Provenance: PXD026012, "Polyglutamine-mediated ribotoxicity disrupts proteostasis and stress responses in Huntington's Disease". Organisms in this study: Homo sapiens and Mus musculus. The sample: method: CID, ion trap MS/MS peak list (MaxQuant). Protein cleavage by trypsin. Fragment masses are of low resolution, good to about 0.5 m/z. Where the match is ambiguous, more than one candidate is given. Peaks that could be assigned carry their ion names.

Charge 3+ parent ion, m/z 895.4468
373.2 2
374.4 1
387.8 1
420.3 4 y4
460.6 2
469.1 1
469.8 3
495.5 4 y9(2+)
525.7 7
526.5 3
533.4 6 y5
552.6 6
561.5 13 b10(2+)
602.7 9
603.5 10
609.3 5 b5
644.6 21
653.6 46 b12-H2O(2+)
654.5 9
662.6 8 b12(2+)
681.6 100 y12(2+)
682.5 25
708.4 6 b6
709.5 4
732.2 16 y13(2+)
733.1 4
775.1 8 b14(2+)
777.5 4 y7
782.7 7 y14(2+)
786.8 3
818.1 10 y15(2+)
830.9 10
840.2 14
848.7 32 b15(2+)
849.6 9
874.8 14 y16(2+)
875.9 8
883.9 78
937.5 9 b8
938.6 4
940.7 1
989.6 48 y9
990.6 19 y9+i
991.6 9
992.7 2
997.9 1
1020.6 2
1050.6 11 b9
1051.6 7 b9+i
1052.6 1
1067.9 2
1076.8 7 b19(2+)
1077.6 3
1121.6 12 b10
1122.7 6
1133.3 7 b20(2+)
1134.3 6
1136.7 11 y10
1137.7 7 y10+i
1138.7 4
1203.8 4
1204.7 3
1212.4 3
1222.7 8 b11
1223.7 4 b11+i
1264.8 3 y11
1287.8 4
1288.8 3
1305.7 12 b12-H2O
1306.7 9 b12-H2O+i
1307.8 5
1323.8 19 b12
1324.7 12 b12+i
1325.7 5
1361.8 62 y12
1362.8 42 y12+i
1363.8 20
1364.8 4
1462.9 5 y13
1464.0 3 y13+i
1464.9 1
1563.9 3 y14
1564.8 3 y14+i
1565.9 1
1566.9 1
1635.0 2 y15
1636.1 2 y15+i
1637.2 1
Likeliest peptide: [+57.0215]-GHNGWVTQIATTPQFPDMILSASR - 45%; GH[+57.0215]NGWVTQIATTPQFPDMILSASR - 20%
The peaks do not settle the modification site.
Neutral mass: 2683.319 Da